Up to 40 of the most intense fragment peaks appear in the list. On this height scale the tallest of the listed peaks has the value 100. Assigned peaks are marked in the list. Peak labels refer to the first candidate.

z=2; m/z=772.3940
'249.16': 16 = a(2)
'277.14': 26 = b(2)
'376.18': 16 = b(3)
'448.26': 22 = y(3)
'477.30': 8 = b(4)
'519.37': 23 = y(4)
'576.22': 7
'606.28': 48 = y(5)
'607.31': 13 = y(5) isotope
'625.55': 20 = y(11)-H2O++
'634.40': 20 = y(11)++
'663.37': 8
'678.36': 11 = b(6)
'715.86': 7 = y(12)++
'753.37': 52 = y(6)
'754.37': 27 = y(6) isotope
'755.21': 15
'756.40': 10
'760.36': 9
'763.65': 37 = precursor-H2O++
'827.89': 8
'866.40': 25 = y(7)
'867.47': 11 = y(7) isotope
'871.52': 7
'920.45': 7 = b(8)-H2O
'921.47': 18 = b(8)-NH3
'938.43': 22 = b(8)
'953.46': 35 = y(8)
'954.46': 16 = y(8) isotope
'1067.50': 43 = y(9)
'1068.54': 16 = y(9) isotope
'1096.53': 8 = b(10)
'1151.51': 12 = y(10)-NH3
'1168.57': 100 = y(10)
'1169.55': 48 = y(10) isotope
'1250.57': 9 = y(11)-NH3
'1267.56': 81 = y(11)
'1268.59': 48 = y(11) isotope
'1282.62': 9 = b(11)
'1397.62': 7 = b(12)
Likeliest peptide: LYVTNSLFSAWDK (firm, 99%)
PTMs: none; Molecular formula: C73H106N16O21; Monoisotopic mass: 1542.7718 Da; Precursor error: +1.0 ppm; Matched intensity: 93%; Protein: Selenium-binding protein (KP509_12G045500, A0A8T2TIN7); Residues: 32-44; Order not shown by the fragments: none

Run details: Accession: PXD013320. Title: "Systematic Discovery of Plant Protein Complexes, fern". Source organism: Ceratopteris richardii. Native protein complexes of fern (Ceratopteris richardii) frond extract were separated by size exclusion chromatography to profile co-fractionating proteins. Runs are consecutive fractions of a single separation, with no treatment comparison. The sample: run type: fraction series; material: frond extract; extract: native extract, size exclusion chromatography. Digestion was done with trypsin. The experiment used Orbitrap Fusion as its mass spectrometer. Expect fragment mass errors of up to 0.5 m/z.